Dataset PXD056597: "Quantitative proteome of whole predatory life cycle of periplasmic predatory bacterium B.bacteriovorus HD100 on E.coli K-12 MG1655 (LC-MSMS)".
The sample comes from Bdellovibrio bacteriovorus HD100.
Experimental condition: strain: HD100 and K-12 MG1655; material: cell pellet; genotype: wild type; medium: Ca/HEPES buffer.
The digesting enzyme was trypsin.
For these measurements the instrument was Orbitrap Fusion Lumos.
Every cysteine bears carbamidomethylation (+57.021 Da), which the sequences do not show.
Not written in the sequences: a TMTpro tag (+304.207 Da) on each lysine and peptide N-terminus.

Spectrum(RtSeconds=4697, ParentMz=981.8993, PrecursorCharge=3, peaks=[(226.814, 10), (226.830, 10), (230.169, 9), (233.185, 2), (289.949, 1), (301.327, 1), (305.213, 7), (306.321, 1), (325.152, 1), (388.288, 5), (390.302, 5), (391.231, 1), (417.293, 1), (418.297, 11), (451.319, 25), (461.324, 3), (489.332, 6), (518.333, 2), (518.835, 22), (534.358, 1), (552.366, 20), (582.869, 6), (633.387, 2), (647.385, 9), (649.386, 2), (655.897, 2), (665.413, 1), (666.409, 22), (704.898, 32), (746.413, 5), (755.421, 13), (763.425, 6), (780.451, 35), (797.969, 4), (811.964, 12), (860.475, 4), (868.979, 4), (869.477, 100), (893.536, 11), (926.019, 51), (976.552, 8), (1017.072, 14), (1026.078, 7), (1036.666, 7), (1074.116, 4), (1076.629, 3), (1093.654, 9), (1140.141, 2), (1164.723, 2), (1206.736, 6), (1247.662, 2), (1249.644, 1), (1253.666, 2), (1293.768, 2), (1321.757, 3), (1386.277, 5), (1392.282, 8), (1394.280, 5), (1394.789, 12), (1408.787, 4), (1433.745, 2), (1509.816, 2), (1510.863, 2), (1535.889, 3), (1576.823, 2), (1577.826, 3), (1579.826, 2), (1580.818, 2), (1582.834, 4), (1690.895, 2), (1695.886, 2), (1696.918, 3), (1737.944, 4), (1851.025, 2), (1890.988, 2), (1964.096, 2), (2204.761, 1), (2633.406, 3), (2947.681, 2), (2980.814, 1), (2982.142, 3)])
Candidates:
#1 IAKDQEDTLDLISLNNTK [99%]
Molecular formula: C110[13C]21H222N26[15N]6O42; Observed mass: 2942.676 Da; Stretches of unproven order: none
What each peak is:
- intact tag, 305.21
- a1, 390.30
- b1, 418.30
- y1, 451.32
- b3++, 461.32
- b2, 489.33
- b4++, 518.84
- y2-H2O, 534.36
- y2, 552.37
- b5++, 582.87
- b6++, 647.39
- y3-NH3, 649.39
- y3, 666.41
- b7++, 704.90
- b8-H2O++, 746.41
- b8++, 755.42
- y4-NH3, 763.43
- y4, 780.45
- b9++, 811.96
- b10-H2O++, 860.48
- b10++, 869.48
- y5, 893.54
- b11++, 926.02
- b13-H2O++, 1017.07
- b13++, 1026.08
- b4, 1036.67
- b14-NH3++, 1074.12
- y7-NH3, 1076.63
- y7, 1093.65
- b5, 1164.72
- y8, 1206.74
- b6, 1293.77
- y9, 1321.76
- b7, 1408.79
- y11, 1535.89
- b10, 1737.94
- b11, 1851.03
- y14-NH3, 1890.99
- b12, 1964.10